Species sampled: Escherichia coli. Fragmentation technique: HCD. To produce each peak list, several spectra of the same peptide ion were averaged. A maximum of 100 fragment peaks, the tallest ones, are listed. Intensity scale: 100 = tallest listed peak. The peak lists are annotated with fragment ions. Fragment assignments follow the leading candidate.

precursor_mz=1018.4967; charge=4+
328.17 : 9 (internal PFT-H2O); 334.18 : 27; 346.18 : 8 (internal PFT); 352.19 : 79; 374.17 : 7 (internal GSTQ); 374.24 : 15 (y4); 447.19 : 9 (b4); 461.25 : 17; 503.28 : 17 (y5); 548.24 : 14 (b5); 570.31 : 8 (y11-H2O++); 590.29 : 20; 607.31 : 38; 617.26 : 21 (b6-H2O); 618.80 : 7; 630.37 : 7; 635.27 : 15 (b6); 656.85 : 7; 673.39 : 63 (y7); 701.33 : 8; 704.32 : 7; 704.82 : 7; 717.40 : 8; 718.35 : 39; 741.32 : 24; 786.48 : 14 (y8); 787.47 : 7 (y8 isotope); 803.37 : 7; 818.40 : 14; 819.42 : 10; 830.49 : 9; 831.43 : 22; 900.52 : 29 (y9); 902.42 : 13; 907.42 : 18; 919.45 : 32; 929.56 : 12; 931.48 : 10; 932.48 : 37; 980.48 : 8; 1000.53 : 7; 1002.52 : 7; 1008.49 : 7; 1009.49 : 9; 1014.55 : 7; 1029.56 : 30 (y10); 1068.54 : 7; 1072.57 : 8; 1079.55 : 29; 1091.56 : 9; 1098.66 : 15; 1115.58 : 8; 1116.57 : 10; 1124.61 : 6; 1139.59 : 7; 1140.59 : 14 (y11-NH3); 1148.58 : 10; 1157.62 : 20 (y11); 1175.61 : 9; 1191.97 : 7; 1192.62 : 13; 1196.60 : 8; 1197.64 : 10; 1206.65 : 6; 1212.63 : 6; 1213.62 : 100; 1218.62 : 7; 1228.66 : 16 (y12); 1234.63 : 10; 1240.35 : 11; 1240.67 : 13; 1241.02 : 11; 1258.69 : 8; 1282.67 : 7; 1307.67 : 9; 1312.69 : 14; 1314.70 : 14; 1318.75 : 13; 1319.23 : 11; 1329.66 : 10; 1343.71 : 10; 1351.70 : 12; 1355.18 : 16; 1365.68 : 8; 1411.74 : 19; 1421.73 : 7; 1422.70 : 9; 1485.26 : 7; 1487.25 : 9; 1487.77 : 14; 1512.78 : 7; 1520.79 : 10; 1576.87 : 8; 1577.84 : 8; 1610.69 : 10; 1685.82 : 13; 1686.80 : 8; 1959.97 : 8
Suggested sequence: SDPFTSPLC[Carbamidomethyl]EFDNVLLTPHIGGSTQEAQENIGLEVAGK (probable)
PTMs: carbamidomethylation on C9; Calculated mass: 4069.9579 Da; Bond coverage: 11 of 37; From protein: D-3-phosphoglycerate dehydrogenase (serA, P0A9T0); Position in protein: 274-311; Taxon: Escherichia coli; Order not shown by the fragments: S1-F4, P7-E26, G32-L33, V35-K38